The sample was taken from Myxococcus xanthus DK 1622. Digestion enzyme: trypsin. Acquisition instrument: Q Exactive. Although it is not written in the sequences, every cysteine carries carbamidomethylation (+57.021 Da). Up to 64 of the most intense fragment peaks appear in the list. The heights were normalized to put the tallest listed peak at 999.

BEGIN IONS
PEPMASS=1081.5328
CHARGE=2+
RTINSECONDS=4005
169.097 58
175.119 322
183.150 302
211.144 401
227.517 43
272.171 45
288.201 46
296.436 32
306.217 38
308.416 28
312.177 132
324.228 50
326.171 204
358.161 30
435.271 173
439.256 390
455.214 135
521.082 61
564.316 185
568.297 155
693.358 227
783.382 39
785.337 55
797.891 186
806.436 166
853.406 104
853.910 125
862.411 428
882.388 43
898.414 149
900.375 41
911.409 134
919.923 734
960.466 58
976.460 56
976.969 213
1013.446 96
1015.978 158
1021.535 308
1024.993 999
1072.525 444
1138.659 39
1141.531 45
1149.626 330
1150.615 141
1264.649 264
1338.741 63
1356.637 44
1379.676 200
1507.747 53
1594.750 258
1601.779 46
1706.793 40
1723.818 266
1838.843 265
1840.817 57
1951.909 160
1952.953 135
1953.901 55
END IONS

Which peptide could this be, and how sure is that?
IPLN(+0.98)ESQDDKSQIEEFIR
Estimated probability: 99%

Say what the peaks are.
175.119 [y1]; 288.201 [y2]; 435.271 [y3]; 564.316 [y4]; 693.358 [y5]; 806.436 [y6]; 1021.535 [y8]; 1149.626 [y9]; 1264.649 [y10]; 1379.676 [y11]; 1507.747 [y12]; 1594.750 [y13]; 797.891 [y13^2+]; 1723.818 [y14]; 862.411 [y14^2+]; 1838.843 [y15]; 919.923 [y15^2+]; 1951.909 [y16]; 976.460 [y16^2+]; 1024.993 [y17^2+]; 211.144 [b2]; 324.228 [b3]; 439.256 [b4]; 568.297 [b5]; 783.382 [b7]; 898.414 [b8]; 1013.446 [b9]; 1141.531 [b10]; 1356.637 [b12]; 1706.793 [y14-17]; 853.406 [y14-18^2+]; 853.910 [y14-17^2+]; 911.409 [y15-17^2+]; 1015.978 [y17-18^2+]; 306.217 [b3-18]; 183.150 [a2]; 1072.525 [precursor-18^2+]; 326.171 [internal PLN(+0.98)]; 358.161 [internal LN(+0.98)E]; 455.214 [internal PLN(+0.98)E]

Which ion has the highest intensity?
Peak m/z 1024.993 -> y17^2+: the last 17 residues (PLNESQDDKSQIEEFIR), charge 2+.

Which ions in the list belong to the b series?
b2, b3, b4, b5, b7, b8, b9, b10 and b12.